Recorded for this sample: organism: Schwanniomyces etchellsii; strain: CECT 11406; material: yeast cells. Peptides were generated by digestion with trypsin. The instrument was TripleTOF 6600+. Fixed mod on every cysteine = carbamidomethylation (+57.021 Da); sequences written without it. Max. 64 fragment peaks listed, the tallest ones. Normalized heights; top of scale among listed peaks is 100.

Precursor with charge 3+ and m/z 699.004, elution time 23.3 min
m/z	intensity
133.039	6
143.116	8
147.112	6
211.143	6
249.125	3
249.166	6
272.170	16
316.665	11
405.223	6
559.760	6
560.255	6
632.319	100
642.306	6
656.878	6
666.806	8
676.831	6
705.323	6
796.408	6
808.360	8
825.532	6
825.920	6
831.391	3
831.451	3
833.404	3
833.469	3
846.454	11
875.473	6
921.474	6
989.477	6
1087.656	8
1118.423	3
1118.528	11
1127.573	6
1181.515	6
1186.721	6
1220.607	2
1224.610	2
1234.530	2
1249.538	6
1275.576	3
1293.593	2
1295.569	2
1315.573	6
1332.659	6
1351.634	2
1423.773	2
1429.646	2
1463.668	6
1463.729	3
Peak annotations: 632.319 y5, 316.665 y5++, 846.454 y7, 642.306 y16+++, 989.477 b9, 1118.528 b10, 559.760 b10++, 1249.538 b11, 1463.668 b13, 666.806 b12-H2O++, 143.116 a2, 211.143 internal IP
ID: GLFEGQKDNEMTIPICSR
Match confidence: tentative
Neutral mass: 2093.990 Da